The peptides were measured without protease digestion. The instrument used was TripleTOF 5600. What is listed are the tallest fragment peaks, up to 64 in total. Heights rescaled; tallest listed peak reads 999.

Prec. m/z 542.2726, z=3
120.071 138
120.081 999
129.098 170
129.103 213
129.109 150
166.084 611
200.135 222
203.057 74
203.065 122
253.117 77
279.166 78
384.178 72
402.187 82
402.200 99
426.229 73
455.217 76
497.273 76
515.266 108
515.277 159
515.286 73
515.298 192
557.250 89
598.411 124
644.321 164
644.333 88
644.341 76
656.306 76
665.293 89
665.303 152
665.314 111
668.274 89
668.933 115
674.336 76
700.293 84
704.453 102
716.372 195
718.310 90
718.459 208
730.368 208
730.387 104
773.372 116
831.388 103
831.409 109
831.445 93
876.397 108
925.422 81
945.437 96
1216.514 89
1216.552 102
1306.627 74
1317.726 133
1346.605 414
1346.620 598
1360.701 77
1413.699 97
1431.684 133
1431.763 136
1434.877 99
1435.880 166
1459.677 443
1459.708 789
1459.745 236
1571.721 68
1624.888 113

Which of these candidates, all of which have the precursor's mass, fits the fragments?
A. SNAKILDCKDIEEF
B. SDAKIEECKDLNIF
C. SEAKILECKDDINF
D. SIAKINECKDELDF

Candidate B: SDAKIEECKDLNIF. Compare the matched b and y ions: 3 for A, 11 for B, 3 for C and 3 for D.

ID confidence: 0.99
Peak assignments: 120.081 imm. F, 166.084 y1, 200.135 int AK, 203.065 b2, 279.166 y2, 384.178 b4-H2O, 402.200 b4, 497.273 b5-H2O, 515.286 b5, 644.321 b6, 665.303 b12-NH3++, 730.368 b13++, 773.372 b7, 876.397 b8, 1346.620 b12, 1459.708 b13